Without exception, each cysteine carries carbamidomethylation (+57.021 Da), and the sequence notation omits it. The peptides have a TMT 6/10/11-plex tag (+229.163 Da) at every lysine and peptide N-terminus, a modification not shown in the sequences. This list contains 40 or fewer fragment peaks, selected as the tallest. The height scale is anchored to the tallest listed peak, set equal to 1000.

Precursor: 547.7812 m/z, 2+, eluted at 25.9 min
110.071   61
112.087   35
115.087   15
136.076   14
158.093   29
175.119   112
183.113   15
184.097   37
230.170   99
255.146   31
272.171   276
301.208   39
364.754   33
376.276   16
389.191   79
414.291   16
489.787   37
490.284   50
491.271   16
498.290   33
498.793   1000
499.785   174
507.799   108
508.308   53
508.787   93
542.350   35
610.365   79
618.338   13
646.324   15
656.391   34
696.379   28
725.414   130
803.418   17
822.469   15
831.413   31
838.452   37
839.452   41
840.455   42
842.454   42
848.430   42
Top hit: ALQNS[Phospho]PR
How sure: 0.99
PTMs: phosphorylation on S5
Molecular formula: C40[13C]4H77N13[15N]O16P
Calculated monoisotopic mass: 1093.5484 Da
Precursor error: -0.5 ppm
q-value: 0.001
Protein match: Transcriptional regulator ERG (Erg, P81270)
Observed mass: 1093.548 Da
Assignments:
y1	175.12
y2	272.17
b1	301.21
b2	414.29
b3	542.35
b4	656.39
y1-NH3	158.09
y2-NH3	255.15
y6-H3PO4	696.38
b5-H3PO4	725.41
b6-H3PO4	822.47
parent-H3PO4²⁺	498.79
Imm-R-NH3	112.09
whole tag	230.17

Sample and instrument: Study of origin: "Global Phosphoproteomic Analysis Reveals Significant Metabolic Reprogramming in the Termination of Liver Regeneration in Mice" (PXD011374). Organism of origin: Mus musculus. Recorded for this sample: material: liver; extract: phosphopeptides (IMAC enrichment). Digestion of the proteins employed trypsin. Instrument used: Q Exactive Plus. Fragmentation used: HCD.